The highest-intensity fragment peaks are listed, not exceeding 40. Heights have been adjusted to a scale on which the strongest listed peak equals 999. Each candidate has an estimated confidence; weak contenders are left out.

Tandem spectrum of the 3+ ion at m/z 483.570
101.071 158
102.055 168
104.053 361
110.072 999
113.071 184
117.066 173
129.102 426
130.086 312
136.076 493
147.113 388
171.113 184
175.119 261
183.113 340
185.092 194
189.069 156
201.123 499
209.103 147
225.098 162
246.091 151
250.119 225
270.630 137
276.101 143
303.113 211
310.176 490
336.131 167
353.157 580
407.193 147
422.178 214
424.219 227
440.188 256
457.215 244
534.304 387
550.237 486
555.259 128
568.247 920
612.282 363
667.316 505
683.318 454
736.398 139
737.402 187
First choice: [Carbamidomethyl]-SAHSQVVAGMNYK, probability 70%
Observed mass: 1447.688 Da
Peak identities:
mz,ion
101.07,Q immonium
104.05,M immonium
110.07,H immonium
117.07,a1
129.10,y1-H2O
130.09,y1-NH3
136.08,Y immonium
147.11,y1
171.11,int(VA)
189.07,int(GM)
209.10,int(AH)
225.10,int(HS)
246.09,int(MN)
303.11,int(GMN)
310.18,y2
353.16,b3
407.19,y3-NH3
422.18,b4-H2O
424.22,y3
440.19,b4
550.24,b5-H2O
555.26,y4
568.25,b5
612.28,y5
667.32,b6
683.32,y6

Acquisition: organism=Rattus norvegicus. Sample conditions: method: nanoLC-MS/MS, data-dependent acquisition, label-free. enzyme=trypsin.